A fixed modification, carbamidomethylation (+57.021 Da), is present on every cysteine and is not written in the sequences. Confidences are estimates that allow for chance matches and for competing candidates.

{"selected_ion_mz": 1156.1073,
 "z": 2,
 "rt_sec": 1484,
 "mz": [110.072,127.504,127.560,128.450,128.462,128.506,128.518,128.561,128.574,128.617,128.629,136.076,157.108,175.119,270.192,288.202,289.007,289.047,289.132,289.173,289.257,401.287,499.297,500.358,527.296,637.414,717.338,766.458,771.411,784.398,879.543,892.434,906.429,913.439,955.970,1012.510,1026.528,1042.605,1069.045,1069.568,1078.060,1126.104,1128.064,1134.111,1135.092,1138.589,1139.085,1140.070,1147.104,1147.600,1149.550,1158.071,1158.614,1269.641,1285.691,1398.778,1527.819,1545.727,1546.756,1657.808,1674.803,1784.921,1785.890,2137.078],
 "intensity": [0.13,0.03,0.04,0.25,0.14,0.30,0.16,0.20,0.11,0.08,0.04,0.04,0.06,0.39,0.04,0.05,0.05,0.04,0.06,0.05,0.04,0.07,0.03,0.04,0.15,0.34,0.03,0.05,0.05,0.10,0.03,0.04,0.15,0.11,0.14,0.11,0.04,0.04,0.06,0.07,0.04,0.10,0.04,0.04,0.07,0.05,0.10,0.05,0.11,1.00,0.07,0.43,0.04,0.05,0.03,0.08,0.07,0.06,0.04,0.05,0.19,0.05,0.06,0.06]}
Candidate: RLQEQEELENYIEHVLLR, confident
Mods: none
Molecular formula: C101H163N29O33
Identified fragments: {"1147.60": "p-NH3++", "175.12": "y1", "637.41": "y5", "1674.80": "b13", "906.43": "b14++", "527.30": "b4", "955.97": "b15++", "110.07": "imm. H", "1147.10": "p-H2O++", "1012.51": "b16++", "913.44": "b7", "784.40": "b6", "1398.78": "y11", "401.29": "y3", "1527.82": "y12", "157.11": "y1-H2O", "1069.05": "b17++", "2137.08": "b17", "288.20": "y2", "766.46": "y6", "1784.92": "y14", "1078.06": "y17++", "500.36": "y4", "136.08": "imm. Y", "1026.53": "b8", "1042.61": "y8", "270.19": "b2", "879.54": "y7", "499.30": "a4", "1285.69": "y10"}

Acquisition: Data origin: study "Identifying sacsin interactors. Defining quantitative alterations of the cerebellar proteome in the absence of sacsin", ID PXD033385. The study's record names Homo sapiens and Mus musculus. Experimental condition: strain: SH-SY5Y; material: SH-SY5Y cells differentiated into neurons; genotype: wild type; treatment: anti-sacsin immunoprecipitation; extract: sacsin immunoprecipitation eluate; method: Q Exactive HF. The proteins were cleaved with trypsin. These are HCD spectra.